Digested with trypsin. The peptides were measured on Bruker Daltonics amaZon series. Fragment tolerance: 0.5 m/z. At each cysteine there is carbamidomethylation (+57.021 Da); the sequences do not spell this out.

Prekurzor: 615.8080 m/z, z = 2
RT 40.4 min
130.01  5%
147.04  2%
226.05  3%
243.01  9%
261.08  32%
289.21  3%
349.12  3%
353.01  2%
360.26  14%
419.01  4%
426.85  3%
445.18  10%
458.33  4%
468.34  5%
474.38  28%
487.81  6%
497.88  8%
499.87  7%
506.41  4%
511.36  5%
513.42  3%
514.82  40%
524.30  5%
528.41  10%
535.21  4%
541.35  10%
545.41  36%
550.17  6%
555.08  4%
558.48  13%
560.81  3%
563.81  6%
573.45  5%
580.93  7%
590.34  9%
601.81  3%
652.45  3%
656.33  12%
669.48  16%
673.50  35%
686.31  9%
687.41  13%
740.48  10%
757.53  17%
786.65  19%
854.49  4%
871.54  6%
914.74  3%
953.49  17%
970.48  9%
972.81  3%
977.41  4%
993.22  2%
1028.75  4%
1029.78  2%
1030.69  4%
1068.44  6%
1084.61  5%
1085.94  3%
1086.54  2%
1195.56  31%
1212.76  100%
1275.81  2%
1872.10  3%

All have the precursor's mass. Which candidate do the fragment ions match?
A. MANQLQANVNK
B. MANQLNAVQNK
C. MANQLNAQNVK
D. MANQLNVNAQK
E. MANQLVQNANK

The answer is MANQLQANVNK, option A.

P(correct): 99%
Peak labels: y1 (147.04), y2 (261.08), y3 (360.26), y4 (474.38), y5 (545.41), y6 (673.50), y7 (786.65), y8 (914.74), y9 (1028.75), y9^2 (514.82), b4 (445.18), b5 (558.48), b6 (686.31), b7 (757.53), b8 (871.54), b9 (970.48), b10 (1084.61), y5-NH3 (528.41), y6-NH3 (656.33), b5-NH3 (541.35), b6-NH3 (669.48), b7-NH3 (740.48), b8-NH3 (854.49), b9-NH3 (953.49), a3 (289.21), y9 isotope (1029.78)